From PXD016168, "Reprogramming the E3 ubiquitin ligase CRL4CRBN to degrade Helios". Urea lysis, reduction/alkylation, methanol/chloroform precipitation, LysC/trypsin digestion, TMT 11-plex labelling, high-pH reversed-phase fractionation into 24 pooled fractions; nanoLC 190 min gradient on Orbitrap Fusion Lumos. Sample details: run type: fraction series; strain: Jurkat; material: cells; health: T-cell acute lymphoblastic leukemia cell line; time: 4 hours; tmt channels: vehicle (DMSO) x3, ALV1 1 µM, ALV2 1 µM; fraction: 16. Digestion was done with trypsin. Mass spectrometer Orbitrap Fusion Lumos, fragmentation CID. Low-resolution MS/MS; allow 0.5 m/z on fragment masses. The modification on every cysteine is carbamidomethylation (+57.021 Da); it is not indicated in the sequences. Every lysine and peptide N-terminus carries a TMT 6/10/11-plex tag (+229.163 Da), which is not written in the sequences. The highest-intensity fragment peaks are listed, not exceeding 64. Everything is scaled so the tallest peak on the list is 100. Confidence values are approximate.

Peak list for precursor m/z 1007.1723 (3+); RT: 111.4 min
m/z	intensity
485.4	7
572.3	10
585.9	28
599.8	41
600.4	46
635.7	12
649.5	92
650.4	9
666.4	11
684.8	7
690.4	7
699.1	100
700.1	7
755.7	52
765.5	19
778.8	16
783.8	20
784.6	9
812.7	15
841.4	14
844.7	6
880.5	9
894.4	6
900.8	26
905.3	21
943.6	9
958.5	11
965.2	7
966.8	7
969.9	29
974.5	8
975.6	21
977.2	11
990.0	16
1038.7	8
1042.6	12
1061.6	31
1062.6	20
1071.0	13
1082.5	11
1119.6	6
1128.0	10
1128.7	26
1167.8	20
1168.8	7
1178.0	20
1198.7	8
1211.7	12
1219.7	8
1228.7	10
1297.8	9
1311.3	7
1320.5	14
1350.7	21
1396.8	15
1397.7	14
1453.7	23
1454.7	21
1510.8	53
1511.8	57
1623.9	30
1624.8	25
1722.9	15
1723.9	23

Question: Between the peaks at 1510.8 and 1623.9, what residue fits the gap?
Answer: Peak-to-peak difference 113.1; matches leucine or isoleucine (L/I), residue mass 113.1.

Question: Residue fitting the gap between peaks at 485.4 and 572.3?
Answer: The separation is 86.9, consistent with serine (S) at residue mass 87.0.

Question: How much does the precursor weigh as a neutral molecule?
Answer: M = (m/z − 1.00728) × 3 = 3018.495 Da.

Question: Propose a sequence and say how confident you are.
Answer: AALSPNYDHVVLGGGQEAMDVTTTSTR
Estimated probability: 99%

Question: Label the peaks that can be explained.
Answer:
485.4  b3
572.3  b4
599.8  b9^2+
649.5  b10^2+
666.4  y6
699.1  y13^2+ or b11^2+
755.7  b12^2+ or y15^2+
765.5  y7
812.7  b14^2+ or y16^2+
841.4  b15^2+
880.5  y8
905.3  b16^2+
969.9  b17^2+
1061.6  b8
1062.6  b8 isotope
1071.0  b19^2+
1082.5  y10
1128.0  b20^2+
1178.0  b21^2+
1198.7  b9
1211.7  y11
1297.8  b10
1396.8  y13 or b11
1453.7  y14
1454.7  y14 isotope
1510.8  y15
1511.8  y15 isotope
1623.9  y16
1624.8  y16 isotope
1722.9  y17

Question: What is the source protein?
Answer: Eukaryotic translation initiation factor 3 subunit I (EIF3I, Q13347), residues 235 to 261.

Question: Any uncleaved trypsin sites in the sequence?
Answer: The peptide contains none.